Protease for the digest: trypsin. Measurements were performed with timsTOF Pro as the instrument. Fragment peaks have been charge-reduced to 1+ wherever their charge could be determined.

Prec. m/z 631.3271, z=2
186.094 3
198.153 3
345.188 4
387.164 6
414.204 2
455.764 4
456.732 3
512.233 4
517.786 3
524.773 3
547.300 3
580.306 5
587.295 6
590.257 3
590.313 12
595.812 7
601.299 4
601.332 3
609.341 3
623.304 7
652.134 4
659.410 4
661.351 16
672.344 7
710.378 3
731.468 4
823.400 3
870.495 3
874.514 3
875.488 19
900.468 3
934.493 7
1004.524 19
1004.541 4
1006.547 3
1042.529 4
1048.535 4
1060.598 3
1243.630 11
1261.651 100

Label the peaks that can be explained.
590.313,y5
661.351,y6
875.488,y7
1004.524,y8
595.812,y9++
387.164,b3
601.299,b4
672.344,b5
587.295,y9-NH3++
1261.651,parent

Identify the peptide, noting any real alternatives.
AWEK[+86.0368]ADINTK (confidence 90%)

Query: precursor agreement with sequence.
The deviation from the calculated m/z of 631.3248 is +3.7 ppm.

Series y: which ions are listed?
y5, y6, y7, y8 and y9.

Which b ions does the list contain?
b3, b4 and b5.